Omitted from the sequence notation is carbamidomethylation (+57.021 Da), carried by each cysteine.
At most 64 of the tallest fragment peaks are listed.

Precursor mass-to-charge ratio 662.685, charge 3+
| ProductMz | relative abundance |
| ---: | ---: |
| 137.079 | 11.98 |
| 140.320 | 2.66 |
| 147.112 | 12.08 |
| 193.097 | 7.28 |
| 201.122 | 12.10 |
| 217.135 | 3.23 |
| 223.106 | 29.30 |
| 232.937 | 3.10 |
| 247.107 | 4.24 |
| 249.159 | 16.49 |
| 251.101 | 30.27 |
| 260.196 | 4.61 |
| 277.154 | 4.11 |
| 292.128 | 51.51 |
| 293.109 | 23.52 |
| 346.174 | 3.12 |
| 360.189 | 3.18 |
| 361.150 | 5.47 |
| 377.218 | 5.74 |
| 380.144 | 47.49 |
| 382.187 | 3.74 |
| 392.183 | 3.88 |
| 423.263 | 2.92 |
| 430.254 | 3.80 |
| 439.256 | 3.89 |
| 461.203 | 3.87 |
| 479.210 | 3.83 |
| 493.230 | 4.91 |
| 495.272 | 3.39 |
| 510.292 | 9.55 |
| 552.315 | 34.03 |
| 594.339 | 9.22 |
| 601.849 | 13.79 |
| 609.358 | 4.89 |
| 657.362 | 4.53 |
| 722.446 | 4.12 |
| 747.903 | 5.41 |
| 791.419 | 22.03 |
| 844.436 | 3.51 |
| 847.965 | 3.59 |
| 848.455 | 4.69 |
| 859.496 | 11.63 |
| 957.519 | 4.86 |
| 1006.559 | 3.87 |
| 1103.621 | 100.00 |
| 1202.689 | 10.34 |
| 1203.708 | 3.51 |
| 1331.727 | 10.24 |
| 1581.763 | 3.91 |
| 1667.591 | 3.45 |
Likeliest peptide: AGYLSYEVPFHLVSYLK (0.99)
Elemental formula: C97H140N20O25; Share of listed intensity explained: 82%; Protein match: Aminopeptidase (NEZAVI_LOCUS8634, A0A9P0HBV4); Location: 633-649; Measured neutral mass: 1985.033 Da
Interpreted peaks:
y(1)	147.112
internal LS	201.122
internal SY-CO	223.106
internal YL-CO	249.159
internal SY	251.101
y(2)	260.196
internal YL	277.154
b(3)	292.128
internal SYE	380.144
internal PFH	382.187
internal YEV	392.183
y(3)	423.263
y(7)(2+)	430.254
internal SYEV	479.210
internal LSYE	493.230
y(8)-NH3(2+)	495.272
y(4)	510.292
y(9)(2+)	552.315
internal PFHLV	594.339
y(10)(2+)	601.849
y(5)	609.358
y(11)-H2O(2+)	657.362
y(6)	722.446
y(12)(2+)	747.903
y(13)(2+)	791.419
y(14)(2+)	847.965
y(7)	859.496
y(8)	1006.559
y(9)	1103.621
y(10)	1202.689
y(11)	1331.727

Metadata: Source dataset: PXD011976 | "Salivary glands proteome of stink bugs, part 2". Sample organism: Nezara viridula. Experimental condition: material: salivary glands; sex and stage: mature female; extract: soluble protein extract, trypsin digest. The enzyme used for digestion was trypsin. Mass spectrometer used: Q Exactive Plus.